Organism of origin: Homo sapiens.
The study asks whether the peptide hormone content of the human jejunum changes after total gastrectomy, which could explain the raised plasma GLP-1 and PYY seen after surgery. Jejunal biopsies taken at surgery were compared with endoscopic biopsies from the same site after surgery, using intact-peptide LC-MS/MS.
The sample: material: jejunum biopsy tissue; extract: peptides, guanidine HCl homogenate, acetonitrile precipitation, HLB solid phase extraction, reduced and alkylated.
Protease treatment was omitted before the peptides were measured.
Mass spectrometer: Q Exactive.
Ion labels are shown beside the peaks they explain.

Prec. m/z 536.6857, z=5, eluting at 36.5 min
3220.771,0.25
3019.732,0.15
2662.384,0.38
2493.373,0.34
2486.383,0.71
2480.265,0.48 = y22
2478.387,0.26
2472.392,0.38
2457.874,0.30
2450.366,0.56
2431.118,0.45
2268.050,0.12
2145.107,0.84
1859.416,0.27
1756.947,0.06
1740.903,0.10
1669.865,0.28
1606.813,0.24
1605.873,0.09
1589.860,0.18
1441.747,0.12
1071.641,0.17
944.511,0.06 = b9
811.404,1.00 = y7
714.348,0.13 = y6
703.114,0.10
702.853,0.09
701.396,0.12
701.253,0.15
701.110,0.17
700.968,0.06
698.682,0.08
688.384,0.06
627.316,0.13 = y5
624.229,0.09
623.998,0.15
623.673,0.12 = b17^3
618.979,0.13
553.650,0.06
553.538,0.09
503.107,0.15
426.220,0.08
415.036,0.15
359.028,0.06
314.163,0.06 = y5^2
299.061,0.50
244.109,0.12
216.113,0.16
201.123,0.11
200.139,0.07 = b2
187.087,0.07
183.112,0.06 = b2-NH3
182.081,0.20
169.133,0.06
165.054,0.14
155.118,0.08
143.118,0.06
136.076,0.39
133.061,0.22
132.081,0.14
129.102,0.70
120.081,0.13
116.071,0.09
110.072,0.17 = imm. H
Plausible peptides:
  KAPSGRM[Oxidation]SIVKNLQNLDPSHRISD (prob. 0.60)